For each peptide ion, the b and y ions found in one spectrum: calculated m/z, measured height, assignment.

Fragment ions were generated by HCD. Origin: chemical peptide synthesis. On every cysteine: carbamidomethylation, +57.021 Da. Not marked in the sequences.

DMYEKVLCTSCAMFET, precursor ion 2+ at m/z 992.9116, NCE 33
120.066 (158) <y1>;
247.075 (493) <b2>;
396.177 (164) <y3>;
410.138 (428) <b3>;
520.233 (109) <b8 2+>;
527.217 (98) <y4>;
539.181 (419) <b4>;
570.757 (237) <b9 2+>;
667.276 (139) <b5>;
766.344 (999) <b6>;
879.428 (717) <b7>;
1039.459 (330) <b8>;
1140.506 (124) <b9>;
1458.606 (146) <b12>

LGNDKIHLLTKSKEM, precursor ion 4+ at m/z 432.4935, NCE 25
150.058 (66) <y1>;
171.113 (36) <b2>;
247.618 (3) <y4 2+>;
264.642 (3) <b5 2+>;
279.101 (5) <y2>;
285.156 (6) <b3>;
311.665 (5) <y5 2+>;
362.189 (10) <y6 2+>;
362.871 (14) <y9 3+>;
389.714 (61) <b7 2+>;
400.183 (10) <b4>;
400.565 (8) <y10 3+>;
407.196 (8) <y3>;
411.915 (5) <b11 3+>;
418.731 (17) <y7 2+>;
443.264 (22) <y11 3+>;
446.256 (34) <b8 2+>;
475.273 (32) <y8 2+>;
481.606 (18) <y12 3+>;
483.624 (15) <b13 3+>;
494.228 (37) <y4>;
502.798 (6) <b9 2+>;
519.620 (155) <y13 3+>;
526.638 (28) <b14 3+>;
528.278 (16) <b5>;
538.628 (999) <y14 3+>;
543.802 (38) <y9 2+>;
553.322 (15) <b10 2+>;
600.344 (27) <y10 2+>;
622.323 (19) <y5>;
641.362 (4) <b6>;
664.392 (16) <y11 2+>;
721.905 (22) <y12 2+>;
723.371 (40) <y6>;
778.421 (17) <b7>;
836.455 (22) <y7>;
949.539 (6) <y8>

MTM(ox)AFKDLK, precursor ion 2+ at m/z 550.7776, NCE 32
147.113 (360) <y1>;
233.095 (200) <b2>;
260.197 (999) <y2>;
325.697 (5) <y5 2+>;
361.216 (9) <y6 2+>;
375.224 (118) <y3>;
380.131 (72) <b3>;
421.183 (14) <b7 2+>;
434.733 (150) <y7 2+>;
451.168 (104) <b4>;
485.257 (324) <y8 2+>;
503.319 (107) <y4>;
598.236 (38) <b5>;
650.387 (189) <y5>;
721.424 (378) <y6>;
726.331 (11) <b6>;
841.358 (288) <b7>;
868.460 (250) <y7>;
954.442 (32) <b8>;
969.507 (125) <y8>

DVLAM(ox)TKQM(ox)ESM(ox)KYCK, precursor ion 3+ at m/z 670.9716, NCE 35
147.113 (275) <y1>;
215.103 (999) <b2>;
307.143 (426) <y2>;
328.187 (240) <b3>;
373.172 (17) <y5 2+>;
399.224 (75) <b4>;
416.688 (31) <y6 2+>;
470.207 (248) <y3>;
546.259 (24) <b5>;
590.273 (21) <b10 2+>;
598.302 (102) <y4>;
618.757 (24) <y9 2+>;
682.804 (64) <y10 2+>;
733.328 (139) <y11 2+>;
745.337 (47) <y5>;
771.354 (19) <b13 2+>;
806.846 (68) <y12 2+>;
832.369 (74) <y6>;
842.364 (119) <y13 2+>;
898.906 (68) <y14 2+>;
961.412 (25) <y7>

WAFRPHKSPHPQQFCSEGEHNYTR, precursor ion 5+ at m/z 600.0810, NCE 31
175.119 (261) <y1>;
276.167 (104) <y2>;
345.670 (403) <y5 2+>;
438.702 (343) <y7 2+>;
439.230 (158) <y3>;
462.254 (112) <b7 2+>;
490.590 (79) <b12 3+>;
546.739 (155) <y9 2+>;
553.273 (565) <y4>;
582.299 (186) <b14 3+>;
584.918 (999) <y14 3+>;
622.825 (356) <b10 2+>;
626.754 (249) <y10 2+>;
671.352 (123) <b11 2+>;
690.332 (425) <y5>;
700.288 (348) <y11 2+>;
764.318 (210) <y12 2+>;
799.410 (82) <b13 2+>;
819.374 (108) <y6>;
876.396 (302) <y7>;
876.873 (301) <y14 2+>;
1005.438 (104) <y8>;
1092.470 (89) <y9>

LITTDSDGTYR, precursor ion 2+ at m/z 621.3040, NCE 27
175.119 (11) <y1>;
227.175 (364) <b2>;
328.223 (77) <b3>;
338.182 (14) <y2>;
429.271 (4) <b4>;
457.696 (16) <y8 2+>;
496.251 (112) <y4>;
508.220 (102) <y9 2+>;
544.298 (13) <b5>;
564.762 (22) <y10 2+>;
611.278 (57) <y5>;
698.310 (153) <y6>;
746.357 (4) <b7>;
813.337 (245) <y7>;
914.385 (256) <y8>;
1015.433 (999) <y9>;
1128.517 (27) <y10>

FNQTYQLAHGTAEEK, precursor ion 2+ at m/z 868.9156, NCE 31
147.113 (156) <y1>;
262.119 (470) <b2>;
276.155 (245) <y2>;
390.177 (308) <b3>;
405.198 (74) <y3>;
476.235 (207) <y4>;
491.225 (206) <b4>;
542.275 (43) <y10 2+>;
577.283 (140) <y5>;
623.807 (46) <y11 2+>;
634.304 (732) <y6>;
654.288 (86) <b5>;
674.331 (147) <y12 2+>;
738.360 (190) <y13 2+>;
771.363 (794) <y7>;
782.347 (51) <b6>;
795.381 (180) <y14 2+>;
842.400 (999) <y8>;
895.431 (57) <b7>;
955.484 (611) <y9>;
1083.543 (422) <y10>;
1103.527 (105) <b9>;
1246.606 (675) <y11>;
1261.596 (62) <b11>;
1347.654 (566) <y12>;
1461.676 (144) <b13>;
1475.713 (95) <y13>;
1590.718 (84) <b14>

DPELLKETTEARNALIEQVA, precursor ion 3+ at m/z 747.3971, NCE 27
189.123 (253) <y2>;
213.087 (78) <b2>;
317.182 (65) <y3>;
342.130 (74) <b3>;
446.225 (85) <y4>;
455.214 (104) <b4>;
559.309 (45) <y5>;
568.298 (99) <b5>;
784.899 (200) <b14 2+>;
841.441 (785) <b15 2+>;
897.983 (949) <b16 2+>;
962.505 (523) <b17 2+>;
1026.534 (999) <b18 2+>;
1027.531 (234) <b9>

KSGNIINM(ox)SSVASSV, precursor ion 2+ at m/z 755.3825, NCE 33
118.086 (227) <y1>;
205.118 (999) <y2>;
216.134 (53) <b2>;
273.156 (16) <b3>;
292.150 (240) <y3>;
363.187 (66) <y4>;
364.208 (72) <b7 2+>;
387.199 (68) <b4>;
437.726 (312) <b8 2+>;
462.256 (20) <y5>;
481.242 (71) <b9 2+>;
500.283 (318) <b5>;
524.758 (63) <b10 2+>;
574.292 (30) <b11 2+>;
609.811 (22) <b12 2+>;
613.367 (393) <b6>;
636.320 (12) <y7>;
727.410 (168) <b7>;
874.445 (72) <b8>;
961.477 (42) <b9>;
1048.509 (145) <b10>;
1147.578 (83) <b11>;
1218.615 (56) <b12>;
1305.647 (14) <b13>

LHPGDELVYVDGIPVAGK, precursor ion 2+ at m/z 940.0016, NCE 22
251.150 (447) <b2>;
275.171 (40) <y3>;
471.293 (181) <y5>;
520.251 (16) <b5>;
641.398 (87) <y7>;
649.294 (15) <b6>;
756.425 (48) <y8>;
762.378 (36) <b7>;
814.930 (999) <y16 2+>;
855.493 (46) <y9>;
861.446 (76) <b8>;
883.460 (77) <y17 2+>;
1018.557 (116) <y10>;
1024.510 (16) <b9>;
1117.625 (57) <y11>;
1123.578 (22) <b10>;
1230.709 (41) <y12>;
1238.605 (46) <b11>;
1408.711 (151) <b13>;
1628.853 (362) <y16>